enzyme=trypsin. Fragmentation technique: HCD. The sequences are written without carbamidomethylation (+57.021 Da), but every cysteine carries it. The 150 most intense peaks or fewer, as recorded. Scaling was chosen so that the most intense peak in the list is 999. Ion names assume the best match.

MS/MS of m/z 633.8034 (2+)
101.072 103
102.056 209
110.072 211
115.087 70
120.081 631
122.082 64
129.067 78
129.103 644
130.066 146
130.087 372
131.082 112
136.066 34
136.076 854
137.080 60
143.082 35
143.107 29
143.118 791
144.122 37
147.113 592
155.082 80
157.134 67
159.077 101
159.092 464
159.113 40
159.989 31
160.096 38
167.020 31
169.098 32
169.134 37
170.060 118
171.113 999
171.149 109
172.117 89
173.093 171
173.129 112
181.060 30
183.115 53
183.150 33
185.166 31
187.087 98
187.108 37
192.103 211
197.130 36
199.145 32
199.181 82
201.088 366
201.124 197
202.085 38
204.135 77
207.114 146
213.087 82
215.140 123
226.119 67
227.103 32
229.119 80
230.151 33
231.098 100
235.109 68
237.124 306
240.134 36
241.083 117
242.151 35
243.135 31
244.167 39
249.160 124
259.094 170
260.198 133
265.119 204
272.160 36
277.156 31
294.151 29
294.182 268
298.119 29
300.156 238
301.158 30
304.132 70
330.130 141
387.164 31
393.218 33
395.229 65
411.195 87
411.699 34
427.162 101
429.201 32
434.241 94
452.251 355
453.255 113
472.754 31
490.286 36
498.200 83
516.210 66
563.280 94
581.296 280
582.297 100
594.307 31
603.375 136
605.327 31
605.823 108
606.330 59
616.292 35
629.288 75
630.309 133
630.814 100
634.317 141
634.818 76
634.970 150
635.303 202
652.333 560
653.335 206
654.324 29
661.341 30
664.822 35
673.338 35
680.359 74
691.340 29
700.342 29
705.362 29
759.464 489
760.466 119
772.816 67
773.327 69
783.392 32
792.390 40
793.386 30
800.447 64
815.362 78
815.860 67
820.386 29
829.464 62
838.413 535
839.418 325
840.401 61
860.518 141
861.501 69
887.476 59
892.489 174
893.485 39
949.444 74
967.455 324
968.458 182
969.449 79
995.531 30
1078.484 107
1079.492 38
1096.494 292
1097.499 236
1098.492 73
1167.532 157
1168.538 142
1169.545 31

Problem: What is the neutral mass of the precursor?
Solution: 1265.592 Da, where the mass equals 2 times (m/z − 1.00728).

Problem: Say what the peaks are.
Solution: 147.11 y(1) +K; 294.18 y(2) +F; 395.23 y(3) +T; 452.25 y(4) +G; 581.30 y(5) +Q(+0.98); 652.33 y(6) +A; 838.41 y(7) +W; 967.46 y(8) +E; 1096.49 y(9) +E; 1167.53 y(10) +A; 171.11 b(2) +VA; 300.16 b(3) +E; 429.20 b(4) +E; 815.36 b(7) +WAQ(+0.98); 129.10 y(1)-H2O; 130.09 y(1)-NH3; 277.16 y(2)-NH3; 434.24 y(4)-H2O; 563.28 y(5)-H2O; 949.44 y(8)-H2O; 1078.48 y(9)-H2O; 143.12 a(2); 272.16 a(3); 131.08 GT-CO internal; 159.08 GT internal; 173.09 AE-CO internal; 201.09 AE internal; 231.10 EE-CO internal; 241.08 EE-H2O internal; 259.09 EE internal; 330.13 AEE internal; 516.21 AEEW internal; 102.06 immonium E; 120.08 immonium F; 159.09 immonium W; 144.12 a(2) isotope; 160.10 immonium W isotope; 172.12 b(2) isotope; 301.16 b(3) isotope; 453.26 y(4) isotope; 582.30 y(5) isotope; 653.34 y(6) isotope; 839.42 y(7) isotope; 968.46 y(8) isotope; 1079.49 y(9)-H2O isotope; 1097.50 y(9) isotope; 1168.54 y(10) isotope; 1169.55 y(10) 2nd isotope

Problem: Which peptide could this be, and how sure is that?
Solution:
1. VAEEWAQ(+0.98)GTFK (prob. 90%)

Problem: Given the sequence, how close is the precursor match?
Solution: The mass error is -0.5 ppm, as the calculated m/z is 633.8037.

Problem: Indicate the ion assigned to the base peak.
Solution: The identity of the m/z 171.113 peak is b(2): the first 2 residues (VA), charge 1+.

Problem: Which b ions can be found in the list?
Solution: b2, b3, b4 and b7.